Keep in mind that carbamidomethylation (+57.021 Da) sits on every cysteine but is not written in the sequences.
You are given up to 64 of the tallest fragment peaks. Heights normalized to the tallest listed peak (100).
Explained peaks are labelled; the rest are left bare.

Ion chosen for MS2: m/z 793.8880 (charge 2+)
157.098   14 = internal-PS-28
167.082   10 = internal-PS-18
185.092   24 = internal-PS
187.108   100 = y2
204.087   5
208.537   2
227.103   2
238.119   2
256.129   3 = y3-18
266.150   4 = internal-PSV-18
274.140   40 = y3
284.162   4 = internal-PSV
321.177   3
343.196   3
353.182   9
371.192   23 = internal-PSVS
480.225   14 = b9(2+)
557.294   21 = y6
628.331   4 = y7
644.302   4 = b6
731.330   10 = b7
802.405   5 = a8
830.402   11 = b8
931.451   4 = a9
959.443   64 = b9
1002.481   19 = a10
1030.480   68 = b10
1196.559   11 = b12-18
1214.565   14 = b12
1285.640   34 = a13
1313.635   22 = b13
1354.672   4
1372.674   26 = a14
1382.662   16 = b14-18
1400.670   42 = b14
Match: DGREVSSVEAPSVSPA [secure]
Modifications: none | Chemical formula: C65H107N19O27 | Precursor error: +1.9 ppm | Cleavages seen: 8 of 15 | Precursor neutral mass: 1585.761 Da | Order not fixed by the main ion series: D1-S6, P11-S12, P15-A16

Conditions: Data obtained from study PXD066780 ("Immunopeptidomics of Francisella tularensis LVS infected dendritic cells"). The peptides under study were measured in the absence of a protease digestion step. Instrument: Q Exactive.